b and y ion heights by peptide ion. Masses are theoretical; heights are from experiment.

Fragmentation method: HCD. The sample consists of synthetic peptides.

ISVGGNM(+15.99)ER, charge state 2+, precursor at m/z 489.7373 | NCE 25
175.119 240 y1
201.123 4516 b2
283.124 15 y4++
300.192 194 b3
304.162 200 y2
311.634 126 y5++
340.145 407 y6++
357.213 371 b4
389.679 8295 y7++
414.235 31 b5
433.195 1429 y8++
451.197 196 y3
528.278 21 b6
565.240 354 y4
622.261 1835 y5
675.313 11 b7
679.283 9999 y6
778.351 5087 y7
804.356 26 b8
865.383 4072 y8

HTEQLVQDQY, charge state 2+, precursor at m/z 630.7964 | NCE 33
182.081 3510 y1
239.114 2452 b2
305.153 887 b5++
310.140 661 y2
354.687 443 b6++
368.156 992 b3
425.167 606 y3
496.215 5419 b4
609.299 9999 b5
708.367 7729 b6
836.426 2639 b7
951.453 1974 b8
1079.512 739 b9

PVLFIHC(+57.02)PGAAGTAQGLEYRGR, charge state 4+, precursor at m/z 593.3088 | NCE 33
130.085 847 y3+++
175.119 1363 y1
197.128 3554 b2
232.140 354 y2
276.156 395 y4++
310.213 904 b3
354.216 334 b6++
425.730 366 y7++
434.231 482 b7++
457.281 1236 b4
489.759 303 y8++
501.927 482 y15+++
525.278 519 y9++
546.787 175 b10++
551.305 655 y4
555.271 184 y16+++
570.365 516 b5
575.802 365 y10++
600.957 1075 y17+++
604.313 1711 y11++
639.831 1638 y12++
675.350 1323 y13++
687.674 266 y19+++
703.860 2241 y14++
707.424 427 b6
725.369 713 y20+++
752.387 9999 y15++
758.392 340 y21+++
832.402 3015 y16++
850.453 308 y7
900.932 1232 y17++
957.474 339 y18++